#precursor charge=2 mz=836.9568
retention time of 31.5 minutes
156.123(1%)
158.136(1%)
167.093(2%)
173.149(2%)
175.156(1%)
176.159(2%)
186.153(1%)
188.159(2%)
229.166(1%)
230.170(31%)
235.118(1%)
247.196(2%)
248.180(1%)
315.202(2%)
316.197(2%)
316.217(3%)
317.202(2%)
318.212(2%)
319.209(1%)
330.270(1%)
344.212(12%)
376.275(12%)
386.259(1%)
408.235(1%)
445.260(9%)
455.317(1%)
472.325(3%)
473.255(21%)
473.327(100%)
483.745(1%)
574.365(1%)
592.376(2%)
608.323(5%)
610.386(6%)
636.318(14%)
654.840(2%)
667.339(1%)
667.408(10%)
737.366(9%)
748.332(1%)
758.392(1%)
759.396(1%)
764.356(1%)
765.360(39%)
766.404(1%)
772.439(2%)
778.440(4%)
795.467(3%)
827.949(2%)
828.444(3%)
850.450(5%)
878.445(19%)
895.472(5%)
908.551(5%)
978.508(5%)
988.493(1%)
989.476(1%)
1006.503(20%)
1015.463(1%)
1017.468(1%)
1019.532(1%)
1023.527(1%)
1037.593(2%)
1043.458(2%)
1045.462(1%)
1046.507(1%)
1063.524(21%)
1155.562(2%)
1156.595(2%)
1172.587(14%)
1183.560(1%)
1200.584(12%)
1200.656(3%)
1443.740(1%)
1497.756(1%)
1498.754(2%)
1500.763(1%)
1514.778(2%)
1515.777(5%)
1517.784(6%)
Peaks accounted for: 230.170 [whole tag], 235.118 [internal-HP], 316.217 [a1], 344.212 [b1], 376.275 [y1], 445.260 [a2], 455.317 [y2-H2O], 473.255 [b2], 473.327 [y2], 592.376 [y3-H2O], 608.323 [a3], 610.386 [y3], 636.318 [b3], 667.408 [y4], 737.366 [a4], 748.332 [b4-NH3], 765.360 [b4], 778.440 [y5-NH3], 795.467 [y5], 827.949 [prec-H2O 2+], 828.444 [prec-NH3 2+], 850.450 [a5], 878.445 [b5], 908.551 [y6], 978.508 [a6], 988.493 [b6-H2O], 989.476 [b6-NH3], 1006.503 [b6], 1037.593 [y7], 1046.507 [b7-NH3], 1063.524 [b7], 1172.587 [a8], 1183.560 [b8-NH3], 1200.584 [b8], 1200.656 [y8]
First choice: [TMT6plex]-NEYELQGHPK[TMT6plex] - firm
Formula: C69[13C]8H119N17[15N]2O22; Monoisotopic mass: 1671.8986 Da; Precursor mass error: +0.3 ppm; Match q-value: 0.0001; Protein's organism: Drosophila melanogaster; Residues whose order the peaks leave open: none

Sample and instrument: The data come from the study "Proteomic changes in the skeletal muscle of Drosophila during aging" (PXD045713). The analysed material came from Drosophila melanogaster. Sample details: run type: fraction series; strain: w1118; material: thorax (skeletal muscle), male; mixed conditions: age 1 week and 8 weeks; fraction: 6. Protein cleavage by trypsin. Which instrument and fragmentation? Orbitrap Fusion and HCD.